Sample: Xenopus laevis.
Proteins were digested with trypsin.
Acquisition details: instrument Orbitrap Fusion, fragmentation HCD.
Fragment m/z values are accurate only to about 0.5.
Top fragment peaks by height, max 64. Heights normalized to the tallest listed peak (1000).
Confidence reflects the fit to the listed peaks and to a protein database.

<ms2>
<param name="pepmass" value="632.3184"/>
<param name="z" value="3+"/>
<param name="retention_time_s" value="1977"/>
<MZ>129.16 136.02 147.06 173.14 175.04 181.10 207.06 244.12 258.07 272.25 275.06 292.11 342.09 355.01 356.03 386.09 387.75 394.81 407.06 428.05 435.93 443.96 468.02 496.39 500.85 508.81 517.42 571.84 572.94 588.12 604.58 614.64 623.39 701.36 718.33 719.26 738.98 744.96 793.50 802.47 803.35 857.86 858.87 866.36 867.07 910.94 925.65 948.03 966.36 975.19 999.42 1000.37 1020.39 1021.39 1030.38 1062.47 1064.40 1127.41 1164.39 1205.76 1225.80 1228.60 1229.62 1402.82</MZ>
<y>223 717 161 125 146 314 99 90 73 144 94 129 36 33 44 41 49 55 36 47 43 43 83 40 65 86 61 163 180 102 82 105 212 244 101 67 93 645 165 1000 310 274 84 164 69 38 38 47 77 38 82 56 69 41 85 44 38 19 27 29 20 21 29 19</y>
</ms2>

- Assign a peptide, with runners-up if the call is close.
  1) YQDSGVTQPLRPYTNR (prob. 99%)

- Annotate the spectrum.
  immonium Y	136.02
y1	175.04
y2-NH3	272.25
b2-NH3	275.06
b2	292.11
b3	407.06
y12+++	468.02
y8++	508.81
y9++	572.94
y10++ or b11++	623.39
y12++	701.36
y13++	744.96
y14-H2O++	793.50
y14++	802.47
y15++	866.36

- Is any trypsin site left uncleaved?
  Missed sites: 0.

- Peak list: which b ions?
  b2 and b3.

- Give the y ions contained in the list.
  y1, y8, y9, y12, y13, y14 and y15.